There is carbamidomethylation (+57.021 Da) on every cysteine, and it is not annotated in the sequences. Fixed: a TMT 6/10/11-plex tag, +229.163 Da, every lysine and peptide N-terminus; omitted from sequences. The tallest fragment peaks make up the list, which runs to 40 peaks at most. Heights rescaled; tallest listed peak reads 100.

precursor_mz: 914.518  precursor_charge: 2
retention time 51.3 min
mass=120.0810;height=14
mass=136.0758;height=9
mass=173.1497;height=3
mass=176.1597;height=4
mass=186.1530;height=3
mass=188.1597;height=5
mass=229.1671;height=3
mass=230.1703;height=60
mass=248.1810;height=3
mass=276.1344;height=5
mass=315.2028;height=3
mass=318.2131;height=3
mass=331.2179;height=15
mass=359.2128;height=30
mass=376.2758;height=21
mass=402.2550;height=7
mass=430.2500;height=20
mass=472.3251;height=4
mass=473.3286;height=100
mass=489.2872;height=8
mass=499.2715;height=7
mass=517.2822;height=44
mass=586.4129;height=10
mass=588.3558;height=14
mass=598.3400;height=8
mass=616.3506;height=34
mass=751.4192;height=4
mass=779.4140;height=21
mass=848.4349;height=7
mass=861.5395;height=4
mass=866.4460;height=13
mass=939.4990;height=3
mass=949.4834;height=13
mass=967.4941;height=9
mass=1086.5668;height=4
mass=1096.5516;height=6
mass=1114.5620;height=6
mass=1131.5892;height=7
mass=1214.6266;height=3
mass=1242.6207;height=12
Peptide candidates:
1. EASVYSTFQLPK: 99%
Modified residues: only the fixed ones | Explained intensity: 93% | Bonds covered: 11 of 11 | From protein: 40S ribosomal protein S26 (PF3D7_0217800, O96258) | Position in protein: 55-66 | Order taken from the database: none
Ion assignments: 473.3286 y2; 230.1703 intact tag; 517.2822 b3; 616.3506 b4; 359.2128 b1; 779.4140 b5; 376.2758 y1; 430.2500 b2; 331.2179 a1; 588.3558 a4; 120.0810 immonium F; 866.4460 b6; 949.4834 b7-H2O; 1242.6207 b9; 586.4129 y3; 136.0758 immonium Y; 967.4941 b7; 489.2872 a3; 598.3400 b4-H2O; 848.4349 b6-H2O; 499.2715 b3-H2O; 402.2550 a2; 1114.5620 b8; 1096.5516 b8-H2O; 276.1344 int. FQ; 751.4192 a5; 861.5395 y5; 1086.5668 a8; 1214.6266 a9; 939.4990 a7

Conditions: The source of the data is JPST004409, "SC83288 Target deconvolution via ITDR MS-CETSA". The specimen is from Plasmodium falciparum. Live parasite cells treated with SC83288 dose series or DMSO, heat challenged, soluble proteins digested, TMT labelled (DMSO TMT131, highest dose TMT126), pooled, high-pH reversed-phase fractionated into 20 fractions, analysed on Q Exactive. Sample conditions: run type: fraction series; material: live cells; treatment: SC83288 dose series and vehicle (DMSO); thermal challenge temperature: 37 °C; TMT channels: 10-point SC83288 concentration range and DMSO; fraction: 8. Protease used: trypsin. Note that the data were acquired on Q Exactive with HCD fragmentation.